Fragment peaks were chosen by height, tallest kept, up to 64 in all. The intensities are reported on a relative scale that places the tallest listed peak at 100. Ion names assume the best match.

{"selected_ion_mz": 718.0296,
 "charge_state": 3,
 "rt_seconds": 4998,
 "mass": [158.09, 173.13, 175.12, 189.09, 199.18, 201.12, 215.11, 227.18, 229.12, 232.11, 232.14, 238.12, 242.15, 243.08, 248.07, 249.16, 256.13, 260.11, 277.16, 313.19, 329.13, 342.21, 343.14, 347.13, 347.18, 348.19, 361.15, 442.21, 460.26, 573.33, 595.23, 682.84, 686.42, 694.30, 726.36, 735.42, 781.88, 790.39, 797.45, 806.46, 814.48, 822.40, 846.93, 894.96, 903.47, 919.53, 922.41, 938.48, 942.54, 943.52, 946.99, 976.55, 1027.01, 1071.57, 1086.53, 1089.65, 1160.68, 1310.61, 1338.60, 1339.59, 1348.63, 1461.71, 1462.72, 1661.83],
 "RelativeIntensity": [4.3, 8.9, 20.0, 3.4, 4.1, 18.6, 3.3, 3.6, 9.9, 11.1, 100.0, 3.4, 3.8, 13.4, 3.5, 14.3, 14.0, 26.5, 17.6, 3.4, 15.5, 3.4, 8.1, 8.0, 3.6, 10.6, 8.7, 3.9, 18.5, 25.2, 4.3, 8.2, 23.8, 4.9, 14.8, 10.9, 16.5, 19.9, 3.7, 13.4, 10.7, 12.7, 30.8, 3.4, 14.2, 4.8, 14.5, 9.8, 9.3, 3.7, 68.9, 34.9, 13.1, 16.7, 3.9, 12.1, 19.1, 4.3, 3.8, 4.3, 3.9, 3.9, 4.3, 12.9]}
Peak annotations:
y1-NH3	158.09
int(SL-CO)	173.13
y1	175.12
int(LI-CO)	199.18
int(SL)	201.12
y2-NH3	215.11
int(LI)	227.18
int(LD)	229.12
a2	232.11
y2	232.14
int(IQ)	242.15
int(C(cam)S)	248.07
b2	260.11
int(AQL)	313.19
b3-H2O	329.13
int(C(cam)SL-H2O)	343.14
b3	347.13
int(C(cam)SL)	361.15
b4-H2O	442.21
y4	460.26
y5	573.33
y13 2+	682.84
y6	686.42
y14 2+	726.36
y15-NH3 2+	781.88
y15 2+	790.39
y7-NH3	797.45
y7	814.48
y16 2+	846.93
y17-NH3 2+	894.96
y17 2+	903.47
y18-NH3 2+	938.48
y9	942.54
y18 2+	946.99
y19 2+	1027.01
y10	1071.57
a13	1310.61
b13	1338.60
b13 M+1	1339.59
Best match: VC(cam)SLIQSGVDEGAQLLLDGR, carrying a sodium ion in place of a proton (+21.982 Da) at an undetermined site
Est. probability: 90%
Protein: methylmalonate-semialdehyde dehydrogenase (CoA acylating) (DPMN_094828, A0A9D4L5R8)

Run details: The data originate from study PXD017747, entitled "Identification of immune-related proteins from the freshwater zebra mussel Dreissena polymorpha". Biological source: Dreissena polymorpha. Cleavage enzyme: trypsin. Run on Q Exactive HF.